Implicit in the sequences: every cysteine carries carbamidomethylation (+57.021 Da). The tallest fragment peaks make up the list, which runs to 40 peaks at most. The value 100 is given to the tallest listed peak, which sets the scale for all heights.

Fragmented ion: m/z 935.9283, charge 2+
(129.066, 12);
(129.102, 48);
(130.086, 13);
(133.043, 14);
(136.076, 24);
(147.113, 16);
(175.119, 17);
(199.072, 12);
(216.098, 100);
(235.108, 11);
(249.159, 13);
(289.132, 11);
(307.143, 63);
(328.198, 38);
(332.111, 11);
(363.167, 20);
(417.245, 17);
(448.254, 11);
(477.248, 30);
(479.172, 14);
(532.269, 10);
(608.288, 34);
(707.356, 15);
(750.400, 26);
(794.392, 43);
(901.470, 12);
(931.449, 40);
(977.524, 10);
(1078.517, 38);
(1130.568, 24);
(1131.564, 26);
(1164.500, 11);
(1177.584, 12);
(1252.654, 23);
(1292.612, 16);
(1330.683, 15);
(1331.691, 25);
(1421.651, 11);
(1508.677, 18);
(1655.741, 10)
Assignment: TNFSEDVFHSVMGLCK
Assignment confidence: confident, 99%
Modifications: only the fixed ones | Molecular formula: C81H123N21O26S2 | Mass error: +1.7 ppm | Bonds covered: 13 of 15 | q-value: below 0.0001 | Organism: Dreissena polymorpha | Precursor neutral mass: 1869.842 Da | Residues the ladder does not order: T1-N2, G13-L14
Interpreted peaks:
ion	m/z
y(1)	147.113
y(2)	307.143
y(4)	477.248
y(5)	608.288
y(6)	707.356
y(7)	794.392
y(8)	931.449
y(9)	1078.517
y(10)	1177.584
y(11)	1292.612
y(12)	1421.651
y(13)	1508.677
y(14)	1655.741
b(2)	216.098
b(3)	363.167
b(10)	1164.500
y(1)-18	129.102
y(1)-17	130.086
y(2)-18	289.132
b(2)-17	199.072
int. FS	235.108
int. SED	332.111
imm. C(cam)	133.043

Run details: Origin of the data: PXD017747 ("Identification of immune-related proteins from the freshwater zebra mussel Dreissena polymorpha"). Taxon: Dreissena polymorpha. The proteins were cleaved with trypsin. Mass spectrometer: Q Exactive HF.